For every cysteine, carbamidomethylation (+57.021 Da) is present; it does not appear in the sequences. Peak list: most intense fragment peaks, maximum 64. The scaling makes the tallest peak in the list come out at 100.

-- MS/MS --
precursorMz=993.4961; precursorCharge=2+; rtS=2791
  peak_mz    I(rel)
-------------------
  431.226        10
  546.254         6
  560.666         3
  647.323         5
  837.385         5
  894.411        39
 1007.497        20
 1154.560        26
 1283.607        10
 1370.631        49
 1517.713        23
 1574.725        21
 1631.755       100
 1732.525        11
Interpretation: LAGIGGFSEFLGW[+3.9949]TDQQR
Reliability: 0.85
Could also be: none found
Elemental formula: C89H132N24O28
Monoisotopic mass: 1984.9643 Da
Precursor mass error: +6.7 ppm
Intensity explained: 93%
Backbone bonds with an ion: 11 of 17
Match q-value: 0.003
Neutral mass: 1984.978 Da
Interpreted peaks: 546.254 y4+, 647.323 y5+, 837.385 y6+, 894.411 y7+, 1007.497 y8+, 1154.560 y9+, 1283.607 y10+, 1370.631 y11+, 1517.713 y12+, 1574.725 y13+, 1631.755 y14+

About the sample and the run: Taxon: Arabidopsis thaliana. Conditions of this sample: strain: Col-0; time: 2.5 weeks growth; medium: soil, 16 hour photoperiod. Proteolytic enzyme: trypsin. The spectra were recorded on Q Exactive.